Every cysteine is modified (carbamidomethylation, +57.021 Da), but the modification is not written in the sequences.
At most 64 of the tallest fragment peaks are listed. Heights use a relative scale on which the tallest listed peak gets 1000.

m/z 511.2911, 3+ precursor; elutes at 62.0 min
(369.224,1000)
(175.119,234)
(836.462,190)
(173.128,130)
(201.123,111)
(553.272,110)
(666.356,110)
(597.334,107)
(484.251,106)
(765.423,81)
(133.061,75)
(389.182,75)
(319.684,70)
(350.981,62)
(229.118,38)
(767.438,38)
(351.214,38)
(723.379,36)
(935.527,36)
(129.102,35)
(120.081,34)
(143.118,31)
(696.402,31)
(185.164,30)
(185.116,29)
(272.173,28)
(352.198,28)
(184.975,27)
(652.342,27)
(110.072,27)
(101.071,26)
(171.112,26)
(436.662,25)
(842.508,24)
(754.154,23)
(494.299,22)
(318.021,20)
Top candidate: LSSHQLVAVLDPPR, confident, 99%
Mods: none | Calculated mass: 1530.8518 Da | Intensity explained: 81% | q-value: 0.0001 | Protein: tRNA (uracil-5-)-methyltransferase homolog A (Trmt2a, Q8BNV1) | Location: 490-503 | Neutral mass: 1530.851 Da | Residues the ladder does not order: L1-S2, S3-Q5
Identified fragments: 175.119: y1, 272.173: y2, 369.224: y3, 185.116: y3(2+), 484.251: y4, 597.334: y5, 696.402: y6, 767.438: y7, 201.123: b2, 553.272: b5, 666.356: b6, 765.423: b7, 836.462: b8, 935.527: b9, 351.214: y3-18, 352.198: y3-17, 173.128: a2, 143.118: int(VA-28), 171.112: int(VA), 229.118: int(LD), 101.071: imm Q, 110.072: imm H

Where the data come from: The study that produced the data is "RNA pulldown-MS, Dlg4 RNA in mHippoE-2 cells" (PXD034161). In terms of species, the sample is from Mus musculus. Conditions of this sample: strain: mHippoE-2; material: hippocampal cell line lysate; extract: RNA pulldown, streptavidin-agarose, biotin elution. The proteins underwent trypsin digestion. The spectra were recorded on Q Exactive HF.